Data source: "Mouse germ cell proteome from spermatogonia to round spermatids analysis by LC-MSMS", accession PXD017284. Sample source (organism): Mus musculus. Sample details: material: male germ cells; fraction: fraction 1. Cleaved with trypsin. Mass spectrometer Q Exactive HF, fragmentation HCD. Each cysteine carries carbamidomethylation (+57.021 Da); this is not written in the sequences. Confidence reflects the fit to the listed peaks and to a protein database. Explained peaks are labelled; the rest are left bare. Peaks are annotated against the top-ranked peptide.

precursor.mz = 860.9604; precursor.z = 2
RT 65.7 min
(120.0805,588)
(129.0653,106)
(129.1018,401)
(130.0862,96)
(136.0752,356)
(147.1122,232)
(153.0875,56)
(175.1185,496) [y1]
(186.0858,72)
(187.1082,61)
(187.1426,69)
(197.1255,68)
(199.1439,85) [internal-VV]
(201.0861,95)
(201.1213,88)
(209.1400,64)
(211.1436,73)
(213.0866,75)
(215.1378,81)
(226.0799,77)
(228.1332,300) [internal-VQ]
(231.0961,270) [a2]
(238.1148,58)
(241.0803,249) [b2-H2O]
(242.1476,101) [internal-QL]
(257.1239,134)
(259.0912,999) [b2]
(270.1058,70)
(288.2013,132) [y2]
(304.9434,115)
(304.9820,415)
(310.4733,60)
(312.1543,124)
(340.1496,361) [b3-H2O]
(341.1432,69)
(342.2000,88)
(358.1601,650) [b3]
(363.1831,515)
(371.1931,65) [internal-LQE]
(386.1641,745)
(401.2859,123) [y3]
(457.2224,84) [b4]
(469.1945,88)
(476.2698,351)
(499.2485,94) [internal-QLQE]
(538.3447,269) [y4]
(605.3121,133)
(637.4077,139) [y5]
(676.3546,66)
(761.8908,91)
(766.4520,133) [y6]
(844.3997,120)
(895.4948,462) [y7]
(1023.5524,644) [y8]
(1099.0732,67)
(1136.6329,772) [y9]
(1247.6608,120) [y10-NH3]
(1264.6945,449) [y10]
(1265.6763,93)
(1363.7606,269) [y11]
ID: EEVVQLQEEVHLLR, 99%
PTMs: none | Elemental formula: C75H125N21O25 | Calculated monoisotopic mass: 1719.9155 Da | Precursor error: -5.4 ppm | Matched intensity: 55% | Bonds covered: 12 of 13 | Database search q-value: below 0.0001 | Source protein: Kazrin (Kazn, Q69ZS8) | Species: Mus musculus | Order not shown by the fragments: none